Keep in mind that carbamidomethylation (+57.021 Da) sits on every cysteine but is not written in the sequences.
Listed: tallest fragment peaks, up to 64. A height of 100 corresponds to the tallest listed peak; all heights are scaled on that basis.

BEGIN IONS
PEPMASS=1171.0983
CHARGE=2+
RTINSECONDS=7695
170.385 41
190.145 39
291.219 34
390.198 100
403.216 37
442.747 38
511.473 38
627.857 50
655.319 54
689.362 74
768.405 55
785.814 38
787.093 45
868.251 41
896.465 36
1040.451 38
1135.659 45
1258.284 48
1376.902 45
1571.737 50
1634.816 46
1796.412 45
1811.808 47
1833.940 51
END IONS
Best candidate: ELQHFLQDGQELTLWINEK
Confidence: highly likely
Formula: C106H161N27O33
Theoretical neutral mass: 2340.1750 Da
Precursor error: +3.0 ppm
From protein: Spectrin beta chain (sptbn2, A0A8C4DBY1)
Residues: 1314-1332
Organism: Dicentrarchus labrax
Order taken from the database: E1-H4, D8-L14, W15-I16, N17-K19
Ions assigned: y3 390.198, y5 689.362, b6 768.405, b5 655.319, y15 1833.940, b14-H2O 1634.816, b7 896.465

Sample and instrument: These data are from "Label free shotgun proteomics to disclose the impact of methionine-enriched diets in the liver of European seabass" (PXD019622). This sample is of Dicentrarchus labrax origin. Sample details: material: liver; time: 85 days of feeding. The protease used was trypsin. These spectra were measured on Q Exactive.